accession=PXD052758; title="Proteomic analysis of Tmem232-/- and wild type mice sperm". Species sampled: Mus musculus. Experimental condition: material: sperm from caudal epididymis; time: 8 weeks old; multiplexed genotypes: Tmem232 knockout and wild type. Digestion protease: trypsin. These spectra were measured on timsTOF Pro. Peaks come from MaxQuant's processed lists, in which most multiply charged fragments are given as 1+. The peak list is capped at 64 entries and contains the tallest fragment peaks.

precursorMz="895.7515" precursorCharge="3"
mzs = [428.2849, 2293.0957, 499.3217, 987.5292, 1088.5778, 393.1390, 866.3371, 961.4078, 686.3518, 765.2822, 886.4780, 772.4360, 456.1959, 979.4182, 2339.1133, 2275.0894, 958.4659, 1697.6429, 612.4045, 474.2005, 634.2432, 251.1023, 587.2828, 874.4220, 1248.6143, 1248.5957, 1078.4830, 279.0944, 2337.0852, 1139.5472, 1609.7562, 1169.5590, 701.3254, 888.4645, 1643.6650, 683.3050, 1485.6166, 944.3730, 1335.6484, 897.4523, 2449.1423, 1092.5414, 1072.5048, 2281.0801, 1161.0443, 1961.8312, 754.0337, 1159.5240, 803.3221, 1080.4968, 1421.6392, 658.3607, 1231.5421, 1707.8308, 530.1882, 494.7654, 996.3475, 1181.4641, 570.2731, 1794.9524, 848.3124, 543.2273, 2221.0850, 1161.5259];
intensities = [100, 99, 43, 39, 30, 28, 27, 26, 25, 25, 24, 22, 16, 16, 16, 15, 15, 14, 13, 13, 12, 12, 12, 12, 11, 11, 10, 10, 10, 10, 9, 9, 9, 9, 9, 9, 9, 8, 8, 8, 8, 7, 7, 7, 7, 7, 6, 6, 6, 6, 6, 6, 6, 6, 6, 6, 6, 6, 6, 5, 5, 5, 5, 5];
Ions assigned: y4 = 428.2849 | y5 = 499.3217 | y6 = 612.4045 | y7 = 772.4360 | y8 = 886.4780 | y9 = 987.5292 | y10 = 1088.5778 | y11 = 1248.6143 | y12 = 1335.6484 | y22 = 2293.0957 | b2 = 279.0944 | b3 = 393.1390 | b6 = 634.2432 | b7 = 765.2822 | b8 = 866.3371 | b9 = 979.4182 | b10 = 1078.4830 | y22-H2O = 2275.0894 | b5-NH3 = 530.1882 | b8-H2O = 848.3124 | b9-H2O = 961.4078 | a2 = 251.1023 | PGSMT internal = 474.2005 | PGSMTI internal = 587.2828
Candidate: DYNPGSMTIVSNASC(+57.02)TTNC(+57.02)LAPLAK (very high)
Mods: carbamidomethylation on C15 and carbamidomethylation on C19; Chemical formula: C111H181N31O40S3; Bond coverage: 16 of 24; Protein match: Glyceraldehyde-3-phosphate dehydrogenase, testis-specific (Gapdhs, Q64467); Taxon: Mus musculus; Order not shown by the fragments: D1-Y2, P4-S6, S11-A13, P22-K25